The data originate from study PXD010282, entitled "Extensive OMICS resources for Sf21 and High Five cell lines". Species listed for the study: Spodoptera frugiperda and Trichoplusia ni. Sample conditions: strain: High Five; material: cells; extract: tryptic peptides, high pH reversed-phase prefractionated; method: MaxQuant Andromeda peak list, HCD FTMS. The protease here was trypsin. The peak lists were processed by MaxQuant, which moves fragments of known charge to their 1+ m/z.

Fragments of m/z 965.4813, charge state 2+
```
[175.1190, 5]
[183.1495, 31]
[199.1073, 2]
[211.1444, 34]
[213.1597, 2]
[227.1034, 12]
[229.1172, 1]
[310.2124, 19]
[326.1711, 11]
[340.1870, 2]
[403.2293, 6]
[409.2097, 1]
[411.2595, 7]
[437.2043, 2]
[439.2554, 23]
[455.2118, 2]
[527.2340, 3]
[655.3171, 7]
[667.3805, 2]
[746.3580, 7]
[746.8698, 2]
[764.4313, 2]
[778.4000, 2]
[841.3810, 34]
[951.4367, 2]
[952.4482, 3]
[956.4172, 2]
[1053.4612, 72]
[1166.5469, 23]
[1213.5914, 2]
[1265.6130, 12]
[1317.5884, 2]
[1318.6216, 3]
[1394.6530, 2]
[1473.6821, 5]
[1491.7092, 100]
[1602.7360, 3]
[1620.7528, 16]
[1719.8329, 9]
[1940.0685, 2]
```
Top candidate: PIVEPEVLPDGEHDLDR (confidence 99%)
Elemental formula: C84H132N22O30; Calculated monoisotopic mass: 1928.9480 Da; Mass error: +0.0 ppm; Share of listed intensity explained: 94%; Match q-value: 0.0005; Neutral mass: 1928.948 Da
Labelled peaks:
ion	m/z
y1	175.1190
y3	403.2293
y5	655.3171
y7	841.3810
y8	956.4172
y9	1053.4612
y9++	527.2340
y10	1166.5469
y11	1265.6130
y12	1394.6530
y13	1491.7092
y13++	746.3580
y14	1620.7528
y15	1719.8329
b2	211.1444
b3	310.2124
b4	439.2554
y14-H2O	1602.7360
a2	183.1495
a4	411.2595
EP-CO internal	199.1073
IV internal	213.1597
EP internal	227.1034
VE internal	229.1172
VEP internal	326.1711
VEPE internal	455.2118